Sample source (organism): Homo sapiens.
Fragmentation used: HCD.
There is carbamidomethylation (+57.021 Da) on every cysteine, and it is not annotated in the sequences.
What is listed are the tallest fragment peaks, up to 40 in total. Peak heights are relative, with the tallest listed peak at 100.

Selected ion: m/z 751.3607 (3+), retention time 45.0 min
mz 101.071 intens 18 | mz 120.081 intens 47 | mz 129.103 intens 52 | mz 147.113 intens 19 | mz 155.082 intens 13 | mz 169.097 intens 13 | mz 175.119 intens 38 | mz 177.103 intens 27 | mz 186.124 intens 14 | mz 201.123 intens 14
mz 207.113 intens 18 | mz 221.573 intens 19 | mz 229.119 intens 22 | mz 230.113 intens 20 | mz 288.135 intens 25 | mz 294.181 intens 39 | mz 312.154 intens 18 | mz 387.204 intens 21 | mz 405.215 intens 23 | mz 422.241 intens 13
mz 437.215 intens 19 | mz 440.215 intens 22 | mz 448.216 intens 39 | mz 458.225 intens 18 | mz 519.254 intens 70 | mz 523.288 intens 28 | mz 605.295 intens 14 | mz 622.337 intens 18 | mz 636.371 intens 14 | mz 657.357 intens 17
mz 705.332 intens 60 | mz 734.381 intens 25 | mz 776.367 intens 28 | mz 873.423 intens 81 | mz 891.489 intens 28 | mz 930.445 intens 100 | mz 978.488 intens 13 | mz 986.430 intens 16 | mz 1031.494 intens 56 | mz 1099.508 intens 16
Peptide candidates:
1. KKDDGISFSNQTGPAWAGSER via the M+1 peak | weak
2. KKDDGISFSN[Deamidated]QTGPAWAGSER | very weak
3. KKDDGISFSNQ[Deamidated]TGPAWAGSER | very weak
Protein match: Eukaryotic translation initiation factor 2 subunit 2 (EIF2S2, P20042) | Organism: Homo sapiens
What each peak is, assuming the first:
175.119 → y(1)
448.216 → y(4)
519.254 → y(5)
705.332 → y(6)
776.367 → y(7)
873.423 → y(8)
437.215 → y(8)++
930.445 → y(9)
1031.494 → y(10)
129.103 → b(2)++
657.357 → b(6)
978.488 → b(9)
155.082 → internal GP
169.097 → internal PA
201.123 → internal IS
230.113 → internal QT
405.215 → internal GISF
101.071 → imm Q
120.081 → imm F